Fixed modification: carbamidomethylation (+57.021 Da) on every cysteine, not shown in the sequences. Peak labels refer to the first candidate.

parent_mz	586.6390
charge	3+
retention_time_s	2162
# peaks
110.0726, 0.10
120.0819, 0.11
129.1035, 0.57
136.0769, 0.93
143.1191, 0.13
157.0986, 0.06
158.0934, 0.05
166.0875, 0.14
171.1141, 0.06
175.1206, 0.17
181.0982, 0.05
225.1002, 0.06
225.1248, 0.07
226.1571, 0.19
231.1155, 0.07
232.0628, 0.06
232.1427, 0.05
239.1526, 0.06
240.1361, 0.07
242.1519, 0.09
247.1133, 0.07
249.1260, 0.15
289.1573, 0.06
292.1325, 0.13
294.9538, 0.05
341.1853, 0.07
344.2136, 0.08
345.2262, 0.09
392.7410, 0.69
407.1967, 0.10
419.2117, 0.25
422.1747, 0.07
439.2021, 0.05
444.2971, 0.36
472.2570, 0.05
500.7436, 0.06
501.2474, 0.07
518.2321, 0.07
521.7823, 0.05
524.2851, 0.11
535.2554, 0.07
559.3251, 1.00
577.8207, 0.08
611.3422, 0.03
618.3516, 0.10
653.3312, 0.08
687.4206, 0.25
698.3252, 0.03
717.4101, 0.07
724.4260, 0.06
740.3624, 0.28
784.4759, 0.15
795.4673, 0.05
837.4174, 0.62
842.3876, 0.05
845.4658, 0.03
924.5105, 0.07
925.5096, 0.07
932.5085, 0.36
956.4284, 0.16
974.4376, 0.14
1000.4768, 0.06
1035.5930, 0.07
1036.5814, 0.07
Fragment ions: 559.3251 is y5+; 136.0769 is imm(Y); 392.7410 is y7++; 444.2971 is y4+; 687.4206 is y6+; 226.1571 is PK internal; 175.1206 is y1+; 956.4284 is b7-H2O+; 784.4759 is y7+; 249.1260 is a2+; 974.4376 is b7+; 143.1191 is IG-CO internal; 292.1325 is YQ internal; 120.0819 is imm(F); 407.1967 is KYD internal; 345.2262 is y3+; 344.2136 is y6++; 422.1747 is b3-H2O+; 341.1853 is DPK internal; 535.2554 is QKYD internal; 171.1141 is IG internal; 158.0934 is y1-NH3+; 232.1427 is y2+; 439.2021 is FYQ internal; 842.3876 is b6-NH3+
Proposed sequence: EFYQKYDPKDVIGR
Confidence: near certain
Runners-up: none in contention
Modified residues: none | Molecular formula: C81H120N20O24 | Theoretical neutral mass: 1756.8784 Da | Mass error: +9.5 ppm | Intensity explained: 55% | From protein: Phosphorylase b kinase gamma catalytic chain, liver/testis isoform (PHKG2, P15735) | Protein's organism: Homo sapiens | Precursor neutral mass: 1756.895 Da

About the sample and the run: Species: Homo sapiens. Enzyme used for proteolysis: trypsin. Fragmentation | HCD.